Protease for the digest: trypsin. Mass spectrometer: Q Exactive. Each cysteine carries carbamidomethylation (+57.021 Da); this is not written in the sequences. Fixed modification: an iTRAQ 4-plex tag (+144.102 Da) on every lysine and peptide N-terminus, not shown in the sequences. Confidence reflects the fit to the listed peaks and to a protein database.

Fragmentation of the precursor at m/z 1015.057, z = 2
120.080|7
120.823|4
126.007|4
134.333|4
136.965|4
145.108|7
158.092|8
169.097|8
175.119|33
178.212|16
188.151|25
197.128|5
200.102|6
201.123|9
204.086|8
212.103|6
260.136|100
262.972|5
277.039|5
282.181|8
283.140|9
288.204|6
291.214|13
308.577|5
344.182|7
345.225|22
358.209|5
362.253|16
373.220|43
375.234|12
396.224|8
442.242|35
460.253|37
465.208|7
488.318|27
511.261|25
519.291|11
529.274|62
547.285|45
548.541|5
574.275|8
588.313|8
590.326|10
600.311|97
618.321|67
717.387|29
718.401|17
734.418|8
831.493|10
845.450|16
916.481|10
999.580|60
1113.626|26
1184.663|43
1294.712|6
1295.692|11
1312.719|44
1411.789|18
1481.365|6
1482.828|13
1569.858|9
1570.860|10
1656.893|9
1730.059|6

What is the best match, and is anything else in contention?
DISSAVQANPALTELSLR, probability 0.99

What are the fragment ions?
whole tag at 145.108, y1-NH3 at 158.092, internal-PA at 169.097, y1 at 175.119, internal-QA at 200.102, internal-IS at 201.123, internal-NP at 212.103, b1 at 260.136, internal-PAL at 282.181, internal-ANP at 283.140, y2 at 288.204, internal-LTE at 344.182, a2 at 345.225, y3-NH3 at 358.209, b2 at 373.220, y3 at 375.234, internal-NPAL at 396.224, b3-H2O at 442.242, b3 at 460.253, y4 at 488.318, a4 at 519.291, b4-H2O at 529.274, b4 at 547.285, a5 at 590.326, b5-H2O at 600.311, b5 at 618.321, b6 at 717.387, y7 at 831.493, b7 at 845.450, b8 at 916.481, y9 at 999.580, y10 at 1113.626, y11 at 1184.663, y12-H2O at 1294.712, y12-NH3 at 1295.692, y12 at 1312.719, y13 at 1411.789, y14 at 1482.828, y15 at 1569.858, y15 iso1 at 1570.860, y16 at 1656.893